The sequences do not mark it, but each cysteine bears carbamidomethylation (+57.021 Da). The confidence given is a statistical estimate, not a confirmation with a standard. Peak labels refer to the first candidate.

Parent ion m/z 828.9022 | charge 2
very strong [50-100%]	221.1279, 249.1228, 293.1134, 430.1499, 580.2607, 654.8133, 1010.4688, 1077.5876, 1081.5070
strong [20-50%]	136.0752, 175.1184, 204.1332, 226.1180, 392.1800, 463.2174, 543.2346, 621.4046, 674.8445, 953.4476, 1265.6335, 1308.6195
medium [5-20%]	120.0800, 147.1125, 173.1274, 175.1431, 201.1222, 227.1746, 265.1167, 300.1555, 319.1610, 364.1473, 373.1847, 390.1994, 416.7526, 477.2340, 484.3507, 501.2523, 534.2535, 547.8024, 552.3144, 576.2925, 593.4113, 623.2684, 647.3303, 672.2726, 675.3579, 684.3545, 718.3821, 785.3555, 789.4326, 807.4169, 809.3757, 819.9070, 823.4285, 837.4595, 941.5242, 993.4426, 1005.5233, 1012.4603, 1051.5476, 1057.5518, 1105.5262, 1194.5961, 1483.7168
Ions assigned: y3 +HNC (430.1499) | y4 +L (543.2346) | y5 +E (672.2726) | y6 +L (785.3555) | y8 +PA (953.4476) | y8++ (477.2340) | y9 +G (1010.4688) | y10 +A (1081.5070) | y11 +L (1194.5961) | y12 +A (1265.6335) | b2 +YE (293.1134) | b3 +V (392.1800) | b4 +A (463.2174) | b5 +L (576.2925) | b6 +A (647.3303) | y9-NH3 (993.4426) | a2 (265.1167) | precursor-H2O++ (819.9070) | int(AGP) (226.1180) | int(EVA) (300.1555) | imm(Y) (136.0752)
Possible identities:
1. YEVALAGPALELHNC | 0.99
Mass error: -4.8 ppm
Bond coverage: 10 of 14
Protein: BRISC and BRCA1-A complex member 1 (BABAM1, Q9NWV8)
Precursor neutral mass: 1655.790 Da
Residues the ladder does not order: Y1-E2, P8-A9, H13-C15

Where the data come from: The analysed material came from Homo sapiens. Fragmentation mode: HCD.